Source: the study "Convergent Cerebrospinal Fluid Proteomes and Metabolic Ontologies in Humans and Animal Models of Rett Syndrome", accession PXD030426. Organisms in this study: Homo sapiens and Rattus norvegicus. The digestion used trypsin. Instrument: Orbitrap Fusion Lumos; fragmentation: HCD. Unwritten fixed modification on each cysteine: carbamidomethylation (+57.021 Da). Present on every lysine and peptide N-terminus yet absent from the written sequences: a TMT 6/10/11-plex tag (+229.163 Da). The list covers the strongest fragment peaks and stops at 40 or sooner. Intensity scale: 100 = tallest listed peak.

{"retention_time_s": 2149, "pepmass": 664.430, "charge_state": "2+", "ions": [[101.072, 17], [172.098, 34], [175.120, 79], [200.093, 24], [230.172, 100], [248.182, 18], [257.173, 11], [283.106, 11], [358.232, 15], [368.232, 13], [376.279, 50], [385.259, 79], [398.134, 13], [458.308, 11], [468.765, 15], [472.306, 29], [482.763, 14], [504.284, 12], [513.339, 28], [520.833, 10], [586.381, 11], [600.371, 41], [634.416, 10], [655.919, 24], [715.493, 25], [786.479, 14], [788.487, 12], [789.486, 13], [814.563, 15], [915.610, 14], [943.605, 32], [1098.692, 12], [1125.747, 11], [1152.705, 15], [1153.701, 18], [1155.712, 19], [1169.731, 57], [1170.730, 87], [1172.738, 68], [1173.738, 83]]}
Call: QKVEPLR (99%)
Modifications: only the fixed ones
Monoisotopic mass: 1326.8389 Da
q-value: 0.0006
Species: Homo sapiens
Neutral mass: 1326.845 Da
Fragment ions:
101.07: imm(Q)
175.12: y1
230.17: intact tag
358.23: b1
368.23: y3-17
385.26: y3
472.31: b4^2
520.83: b5^2
586.38: internal-KVE
655.92: prec-17^2
715.49: b2
814.56: b3
915.61: a4
943.61: b4